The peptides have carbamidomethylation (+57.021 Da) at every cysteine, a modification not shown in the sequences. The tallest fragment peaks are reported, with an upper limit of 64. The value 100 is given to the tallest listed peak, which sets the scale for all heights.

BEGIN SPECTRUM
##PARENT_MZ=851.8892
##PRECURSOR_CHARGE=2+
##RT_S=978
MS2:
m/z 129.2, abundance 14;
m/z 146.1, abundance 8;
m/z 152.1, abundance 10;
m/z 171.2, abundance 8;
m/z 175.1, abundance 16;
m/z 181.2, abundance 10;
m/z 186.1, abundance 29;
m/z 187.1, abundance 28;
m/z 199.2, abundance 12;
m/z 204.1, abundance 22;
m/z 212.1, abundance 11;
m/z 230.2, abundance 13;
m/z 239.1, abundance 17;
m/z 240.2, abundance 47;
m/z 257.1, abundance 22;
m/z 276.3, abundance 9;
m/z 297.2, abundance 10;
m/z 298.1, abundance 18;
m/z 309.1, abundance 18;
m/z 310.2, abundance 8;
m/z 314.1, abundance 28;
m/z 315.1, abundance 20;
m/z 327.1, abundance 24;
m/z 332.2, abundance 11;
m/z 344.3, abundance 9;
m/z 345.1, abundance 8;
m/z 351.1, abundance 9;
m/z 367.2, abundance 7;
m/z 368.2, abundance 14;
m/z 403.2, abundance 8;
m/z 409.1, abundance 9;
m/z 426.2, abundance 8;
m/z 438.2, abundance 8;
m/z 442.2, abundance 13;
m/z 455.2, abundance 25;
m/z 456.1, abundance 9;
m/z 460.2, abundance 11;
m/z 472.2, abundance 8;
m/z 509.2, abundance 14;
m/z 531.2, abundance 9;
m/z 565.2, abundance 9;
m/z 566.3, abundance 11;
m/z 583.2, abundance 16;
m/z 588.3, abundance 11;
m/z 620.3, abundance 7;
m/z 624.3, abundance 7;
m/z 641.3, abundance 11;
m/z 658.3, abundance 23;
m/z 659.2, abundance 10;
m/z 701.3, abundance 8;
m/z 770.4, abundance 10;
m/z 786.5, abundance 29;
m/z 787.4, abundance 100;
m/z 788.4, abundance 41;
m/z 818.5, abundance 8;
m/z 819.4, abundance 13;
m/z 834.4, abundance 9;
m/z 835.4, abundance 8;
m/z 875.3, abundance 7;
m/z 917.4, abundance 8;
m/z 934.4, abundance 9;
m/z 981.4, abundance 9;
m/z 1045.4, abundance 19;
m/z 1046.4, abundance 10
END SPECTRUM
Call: LGPSAM[Oxidation]QSEQPTQQQG
Chance of being right: 0.99
Elemental formula: C68H111N21O28S | Precursor mass error: +0.6 ppm | Share of listed intensity explained: 31% | Cleavages seen: 8 of 15 | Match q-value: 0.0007 | From protein: Cytochrome bd-II ubiquinol oxidase subunit 1 (appC, P26459) | Measured neutral mass: 1701.764 Da | Residues whose order the peaks leave open: L1-G2, P3-A5, M6-Q7, S8-E9, P11-T12, Q15-G16
Interpreted peaks: 171.2 [b2], 186.1 [y2-H2O], 204.1 [y2], 240.2 [a3], 314.1 [y3-H2O], 332.2 [y3], 426.2 [b5], 442.2 [y4-H2O], 460.2 [y4], 641.3 [y6-NH3], 658.3 [y6], 659.2 [y6 iso1], 701.3 [b7], 770.4 [b8-H2O], 786.5 [y7], 917.4 [b9], 1045.4 [b10], 1046.4 [b10 iso1]

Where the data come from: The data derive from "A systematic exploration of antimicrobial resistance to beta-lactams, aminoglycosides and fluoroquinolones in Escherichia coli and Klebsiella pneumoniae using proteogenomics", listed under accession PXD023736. The sample is from Escherichia coli. Sample details: material: cell pellet; medium: Mueller-Hinton II broth; time: overnight culture. The protease here was trypsin. MS2 spectra: HCD, acquired on Orbitrap Fusion Lumos. Low-resolution MS/MS; allow 0.5 m/z on fragment masses.